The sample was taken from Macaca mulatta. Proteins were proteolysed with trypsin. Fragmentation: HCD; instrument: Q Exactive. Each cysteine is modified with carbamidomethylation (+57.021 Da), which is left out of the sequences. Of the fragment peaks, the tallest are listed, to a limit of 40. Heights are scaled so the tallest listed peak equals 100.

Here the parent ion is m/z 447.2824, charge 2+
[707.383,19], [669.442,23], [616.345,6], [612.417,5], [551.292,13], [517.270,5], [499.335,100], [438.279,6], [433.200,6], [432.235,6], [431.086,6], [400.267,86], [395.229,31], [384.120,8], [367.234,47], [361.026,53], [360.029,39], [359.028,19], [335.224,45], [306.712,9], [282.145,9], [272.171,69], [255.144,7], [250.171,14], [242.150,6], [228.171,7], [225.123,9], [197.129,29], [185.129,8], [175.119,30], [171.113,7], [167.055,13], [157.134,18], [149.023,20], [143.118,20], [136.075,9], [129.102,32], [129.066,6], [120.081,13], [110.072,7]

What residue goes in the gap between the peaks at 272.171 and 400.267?
The step is 128.096; lysine (K) has residue mass 128.095 and matches it.

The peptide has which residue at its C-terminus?
R = arginine.

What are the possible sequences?
#1 (-17.03)-QIGLVKPR - very high

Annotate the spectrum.
499.335: y4; 400.267: y3; 272.171: y2; 367.234: a4; 335.224: y6²⁺; 395.229: b4; 175.119: y1; 197.129: a2; 669.442: y6; 143.118: int(IG-CO); 250.171: y4²⁺; 306.712: y5²⁺; 225.123: b2; 282.145: b3; 171.113: int(IG); 228.171: int(VK); 255.144: y2-NH3; 438.279: p-H2O²⁺; 612.417: y5

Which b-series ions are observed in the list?
b2, b3 and b4.

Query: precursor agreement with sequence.
Calc. m/z 447.2820, error +0.9 ppm.

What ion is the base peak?
m/z 499.335: y4, the last 4 residues (VKPR), charge 1+.